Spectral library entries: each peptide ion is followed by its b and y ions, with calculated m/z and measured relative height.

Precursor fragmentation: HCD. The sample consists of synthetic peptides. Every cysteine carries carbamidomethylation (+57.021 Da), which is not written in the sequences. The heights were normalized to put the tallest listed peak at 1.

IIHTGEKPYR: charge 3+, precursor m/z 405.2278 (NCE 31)
494.254 <1.000> "y8^2";
435.235 <0.978> "y3";
850.442 <0.703> "y7";
749.394 <0.505> "y6";
425.725 <0.396> "y7^2";
175.119 <0.330> "y1";
218.121 <0.286> "y3^2";
550.796 <0.231> "y9^2";
563.330 <0.220> "y4";
338.182 <0.187> "y2";
364.234 <0.143> "b3";
375.201 <0.088> "y6^2";
227.175 <0.066> "b2";
651.346 <0.055> "b6";
692.373 <0.055> "y5";
522.303 <0.033> "b5";
282.169 <0.022> "y4^2";
465.282 <0.022> "b4"

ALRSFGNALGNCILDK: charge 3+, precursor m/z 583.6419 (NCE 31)
819.403 <1.000> "y7";
817.432 <0.630> "b8";
746.394 <0.290> "b7";
932.487 <0.170> "y8";
409.219 <0.160> "b8^2";
762.381 <0.130> "y6";
375.224 <0.120> "y3";
262.140 <0.110> "y2";
648.339 <0.090> "y5";
147.113 <0.070> "y1";
373.701 <0.070> "b7^2";
930.516 <0.060> "b9";
466.747 <0.050> "y8^2";
631.309 <0.050> "b12^2";
632.352 <0.050> "b6";
488.308 <0.040> "y4";
744.393 <0.040> "b14^2";
185.128 <0.030> "b2";
575.330 <0.030> "b5";
987.537 <0.030> "b10";
341.230 <0.010> "b3";
1003.524 <0.010> "y9"

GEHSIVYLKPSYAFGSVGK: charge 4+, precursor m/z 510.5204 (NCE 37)
447.256 <1.000> "y5";
204.134 <0.790> "y2";
594.325 <0.520> "y6";
623.315 <0.350> "b6";
303.203 <0.300> "y3";
411.162 <0.300> "b4";
899.462 <0.300> "b8";
786.378 <0.260> "b7";
524.246 <0.250> "b5";
390.235 <0.220> "y4";
147.113 <0.210> "y1";
324.130 <0.190> "b3";
1012.510 <0.150> "y10";
665.362 <0.140> "y7";
297.666 <0.090> "y6^2";
606.325 <0.070> "b11^2";
570.806 <0.040> "y11^2";
195.621 <0.030> "y4^2";
458.232 <0.030> "y9^2";
506.759 <0.030> "y10^2";
687.856 <0.030> "b12^2";
723.375 <0.030> "b13^2";
1027.557 <0.030> "b9";
187.071 <0.020> "b2";
828.425 <0.020> "y8";
915.457 <0.020> "y9";
1140.605 <0.020> "y11";
312.161 <0.010> "b6^2";
562.809 <0.010> "b10^2"

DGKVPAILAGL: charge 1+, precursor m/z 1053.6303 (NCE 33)
654.419 <1.000> "y7";
400.219 <0.930> "b4";
681.393 <0.500> "b7";
301.151 <0.360> "b3";
794.477 <0.250> "b8";
568.309 <0.220> "b6";
865.514 <0.200> "b9";
373.245 <0.140> "y4";
497.272 <0.080> "b5";
260.160 <0.070> "y3";
486.329 <0.070> "y5";
753.487 <0.070> "y8";
922.536 <0.050> "b10";
189.123 <0.040> "y2";
881.582 <0.020> "y9";
938.603 <0.020> "y10"

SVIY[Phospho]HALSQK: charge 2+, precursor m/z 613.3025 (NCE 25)
520.252 <1.000> "y8^2";
1039.497 <0.350> "y8";
926.413 <0.340> "y7";
362.203 <0.260> "y3";
187.108 <0.250> "b2";
864.402 <0.240> "b7";
683.383 <0.230> "y6";
147.113 <0.180> "y1";
463.710 <0.160> "y7^2";
569.786 <0.130> "y9^2";
751.317 <0.120> "b6";
546.325 <0.110> "y5";
475.287 <0.090> "y4";
543.221 <0.090> "b4";
300.192 <0.080> "b3";
680.280 <0.080> "b5";
1079.492 <0.080> "b9";
275.171 <0.060> "y2";
951.434 <0.030> "b8"

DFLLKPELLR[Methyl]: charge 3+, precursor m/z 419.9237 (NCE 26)
641.398 <1.000> "y5";
498.334 <0.430> "y8^2";
385.250 <0.330> "y6^2";
263.103 <0.170> "b2";
321.203 <0.130> "y5^2";
441.792 <0.120> "y7^2";
769.493 <0.110> "y6";
415.303 <0.040> "y3";
189.135 <0.030> "y1";
544.345 <0.030> "y4";
302.219 <0.020> "y2";
376.187 <0.020> "b3";
571.868 <0.020> "y9^2";
882.577 <0.010> "y7"

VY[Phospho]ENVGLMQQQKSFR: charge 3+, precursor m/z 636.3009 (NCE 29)
611.822 <1.000> "y10^2";
782.899 <0.660> "y13^2";
343.105 <0.610> "b2";
904.414 <0.520> "y14^2";
718.377 <0.390> "y12^2";
661.356 <0.290> "y11^2";
586.191 <0.270> "b4";
921.490 <0.260> "y7";
793.432 <0.250> "y6";
526.769 <0.230> "y8^2";
472.148 <0.220> "b3";
409.219 <0.200> "y3";
665.373 <0.190> "y5";
1052.531 <0.180> "y8";
1222.636 <0.160> "y10";
537.314 <0.140> "y4";
685.259 <0.130> "b5";
855.365 <0.120> "b7";
742.281 <0.100> "b6";
583.311 <0.090> "y9^2";
461.249 <0.080> "y7^2";
175.119 <0.060> "y1";
322.187 <0.040> "y2";
1165.615 <0.040> "y9";
397.219 <0.020> "y6^2";
986.405 <0.020> "b8";
1321.704 <0.020> "y11"

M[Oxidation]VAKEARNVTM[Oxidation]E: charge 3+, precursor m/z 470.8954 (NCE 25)
558.795 <1.000> "b10^2";
632.322 <0.730> "y11^2";
148.060 <0.620> "y1";
508.271 <0.410> "b9^2";
295.096 <0.290> "y2";
247.111 <0.150> "b2";
582.788 <0.130> "y10^2";
318.148 <0.090> "b3";
396.144 <0.080> "y3";
458.737 <0.080> "b8^2";
575.286 <0.070> "b5";
401.716 <0.020> "b7^2";
547.269 <0.020> "y9^2";
446.243 <0.010> "b4"

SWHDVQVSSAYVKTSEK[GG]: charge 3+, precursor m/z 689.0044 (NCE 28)
753.331 <1.000> "b6";
968.505 <0.770> "y7";
261.156 <0.730> "y1";
706.373 <0.730> "y5";
805.441 <0.730> "y6";
852.400 <0.480> "b7";
680.320 <0.400> "b12^2";
896.447 <0.390> "y15^2";
1097.501 <0.380> "b10";
1213.606 <0.370> "y10";
1126.574 <0.350> "y9";
625.273 <0.320> "b5";
426.704 <0.310> "b7^2";
902.929 <0.280> "b16^2";
578.278 <0.270> "y4";
411.178 <0.240> "b3";
470.220 <0.230> "b8^2";
526.204 <0.230> "b4";
939.432 <0.230> "b8";
1039.542 <0.230> "y8";
377.169 <0.210> "b6^2";
607.307 <0.200> "y10^2";
1359.633 <0.140> "b12";
1260.564 <0.130> "b11";
390.198 <0.120> "y2";
563.791 <0.120> "y9^2";
477.230 <0.110> "y3";
274.119 <0.100> "b2";
549.254 <0.080> "b10^2"

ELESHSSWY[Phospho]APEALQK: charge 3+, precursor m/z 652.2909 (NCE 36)
685.388 <1.000> "y6";
343.198 <0.480> "y6^2";
459.293 <0.330> "y4";
756.425 <0.270> "y7";
147.113 <0.190> "y1";
275.171 <0.180> "y2";
388.255 <0.180> "y3";
588.335 <0.160> "y5";
999.455 <0.120> "y8";
243.134 <0.050> "b2";
596.267 <0.050> "b5";
683.299 <0.050> "b6";
956.411 <0.050> "b8";
770.332 <0.040> "b7";
378.716 <0.030> "y7^2";
1359.598 <0.020> "y11";
1272.566 <0.010> "y10"

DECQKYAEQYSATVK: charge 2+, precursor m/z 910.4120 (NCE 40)
245.077 <1.000> "b2";
147.113 <0.990> "y1";
405.107 <0.910> "b3";
246.181 <0.570> "y2";
347.229 <0.540> "y3";
505.298 <0.450> "y5";
418.266 <0.350> "y4";
824.324 <0.320> "b6";
668.361 <0.240> "y6";
533.166 <0.210> "b4";
895.361 <0.210> "b7";
996.500 <0.210> "y9";
1159.563 <0.170> "y10";
1024.404 <0.150> "b8";
925.463 <0.120> "y8";
661.261 <0.100> "b5";
796.420 <0.090> "y7";
1152.463 <0.070> "b9";
1287.658 <0.070> "y11";
512.706 <0.060> "b8^2";
576.735 <0.040> "b9^2"

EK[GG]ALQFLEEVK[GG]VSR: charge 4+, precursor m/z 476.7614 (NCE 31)
603.357 <1.000> "y4";
361.219 <0.910> "y3";
831.468 <0.850> "y6";
960.511 <0.800> "y7";
262.151 <0.750> "y2";
702.426 <0.600> "y5";
372.188 <0.390> "b2";
443.225 <0.360> "b3";
537.301 <0.350> "y8^2";
684.367 <0.340> "b5";
556.309 <0.300> "b4";
175.119 <0.270> "y1";
610.835 <0.230> "y9^2";
351.716 <0.210> "y5^2";
302.182 <0.200> "y4^2";
480.759 <0.170> "y7^2";
1073.595 <0.160> "y8";
342.687 <0.090> "b5^2";
416.238 <0.050> "y6^2";
472.764 <0.050> "b7^2";
944.520 <0.050> "b7";
592.332 <0.040> "y13^3";
674.865 <0.040> "y10^2"

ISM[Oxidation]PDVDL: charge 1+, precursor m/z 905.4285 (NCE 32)
558.277 <1.000> "y5";
348.159 <0.140> "b3";
247.129 <0.090> "y2";
346.197 <0.090> "y3";
560.238 <0.060> "b5";
659.307 <0.050> "b6";
705.312 <0.050> "y6";
201.123 <0.040> "b2";
461.224 <0.030> "y4";
774.334 <0.020> "b7"